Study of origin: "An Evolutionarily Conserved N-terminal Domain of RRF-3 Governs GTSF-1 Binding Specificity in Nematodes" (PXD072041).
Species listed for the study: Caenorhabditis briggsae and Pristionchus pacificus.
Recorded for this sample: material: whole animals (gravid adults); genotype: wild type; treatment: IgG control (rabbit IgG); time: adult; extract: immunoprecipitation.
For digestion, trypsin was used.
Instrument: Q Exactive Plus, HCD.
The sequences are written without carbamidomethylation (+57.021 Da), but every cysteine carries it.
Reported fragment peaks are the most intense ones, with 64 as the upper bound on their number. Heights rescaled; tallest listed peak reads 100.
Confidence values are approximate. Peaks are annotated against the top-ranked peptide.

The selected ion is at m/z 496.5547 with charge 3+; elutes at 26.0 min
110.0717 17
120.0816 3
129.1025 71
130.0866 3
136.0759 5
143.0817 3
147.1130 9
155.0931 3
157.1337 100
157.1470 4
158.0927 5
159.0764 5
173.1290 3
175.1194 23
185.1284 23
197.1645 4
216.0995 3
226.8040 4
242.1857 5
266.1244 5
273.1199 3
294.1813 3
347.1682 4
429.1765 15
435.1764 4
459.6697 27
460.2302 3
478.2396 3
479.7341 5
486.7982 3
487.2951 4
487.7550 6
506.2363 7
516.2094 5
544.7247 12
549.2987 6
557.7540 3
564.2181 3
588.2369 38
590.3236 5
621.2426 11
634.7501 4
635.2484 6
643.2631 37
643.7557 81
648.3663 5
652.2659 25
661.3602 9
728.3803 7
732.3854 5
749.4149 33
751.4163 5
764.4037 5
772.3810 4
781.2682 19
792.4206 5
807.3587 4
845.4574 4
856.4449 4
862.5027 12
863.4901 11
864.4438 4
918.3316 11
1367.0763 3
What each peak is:
* 175.1194 = y1 +R
* 347.1682 = y3 +GD
* 564.2181 = y5 +GC
* 621.2426 = y6 +G
* 781.2682 = y7 +C
* 918.3316 = y8 +H
* 459.6697 = y8^2
* 516.2094 = y9^2 +L
* 544.7247 = y10^2 +G
* 588.2369 = y11^2 +S
* 652.2659 = y12^2 +Q
* 185.1284 = b2 +AI
* 158.0927 = y1-NH3
* 273.1199 = y2-NH3
* 643.2631 = y12-H2O^2
* 643.7557 = y12-NH3^2
* 157.1337 = a2
* 216.0995 = QS internal
* 110.0717 = imm. H
Top candidate: AIQSGLHCGGCGDR
Certainty: 99%
Competing matches: -
Modified residues: only the fixed ones
Formula: C57H94N22O21S2
Theoretical neutral mass: 1486.6405 Da
Bonds covered: 10 of 13
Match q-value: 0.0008
From protein: Gta-1 (WBGene00108716, A0A2A6BWS0)
Protein's organism: Pristionchus pacificus
Order not fixed by the main ion series: A1-I2, G10-C11, G12-D13